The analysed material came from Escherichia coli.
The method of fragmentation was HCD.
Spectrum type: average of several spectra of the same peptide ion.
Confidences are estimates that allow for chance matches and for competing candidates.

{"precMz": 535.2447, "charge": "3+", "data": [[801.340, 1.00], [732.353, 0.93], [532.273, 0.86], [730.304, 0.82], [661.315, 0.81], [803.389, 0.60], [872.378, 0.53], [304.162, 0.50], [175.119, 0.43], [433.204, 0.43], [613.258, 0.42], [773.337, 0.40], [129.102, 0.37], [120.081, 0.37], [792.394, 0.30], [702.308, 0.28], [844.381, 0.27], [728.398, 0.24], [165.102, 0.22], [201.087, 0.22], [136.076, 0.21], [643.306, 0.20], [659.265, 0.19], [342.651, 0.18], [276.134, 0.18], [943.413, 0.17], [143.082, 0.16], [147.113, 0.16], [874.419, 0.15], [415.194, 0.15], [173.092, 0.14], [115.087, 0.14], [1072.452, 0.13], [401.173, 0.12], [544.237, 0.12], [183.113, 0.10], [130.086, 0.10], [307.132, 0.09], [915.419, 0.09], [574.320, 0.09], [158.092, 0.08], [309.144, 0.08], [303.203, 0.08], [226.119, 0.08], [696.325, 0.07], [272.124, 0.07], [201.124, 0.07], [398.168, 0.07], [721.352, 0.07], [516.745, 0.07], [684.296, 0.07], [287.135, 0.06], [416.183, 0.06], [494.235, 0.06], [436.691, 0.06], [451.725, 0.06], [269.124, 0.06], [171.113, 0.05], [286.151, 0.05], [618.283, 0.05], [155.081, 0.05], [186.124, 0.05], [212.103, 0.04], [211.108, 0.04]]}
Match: REEES[+27.9949]AAAAEVEER
Conf.: 0.98
Modified residues: formylation on S5; Matched intensity: 72%; Cleavages seen: 12 of 13; Order not shown by the fragments: R1-E2
Explained peaks: 115.087 is internal AA-CO; 143.082 is internal AA; 158.092 is y1-NH3; 173.092 is internal AE-CO; 175.119 is y1; 201.087 is internal AE; 269.124 is b2-NH3; 272.124 is internal AAE; 286.151 is b2; 287.135 is y2-NH3; 304.162 is y2; 398.168 is b3-NH3; 401.173 is b7(2+); 415.194 is b3; 433.204 is y3; 436.691 is b8(2+); 532.273 is y4; 544.237 is b4; 643.306 is y5-H2O; 659.265 is b5; 661.315 is y5; 702.308 is a6; 730.304 is b6; 732.353 is y6; 773.337 is a7; 801.340 is b7; 803.389 is y7; 844.381 is a8; 872.378 is b8; 874.419 is y8; 915.419 is a9; 943.413 is b9; 1072.452 is b10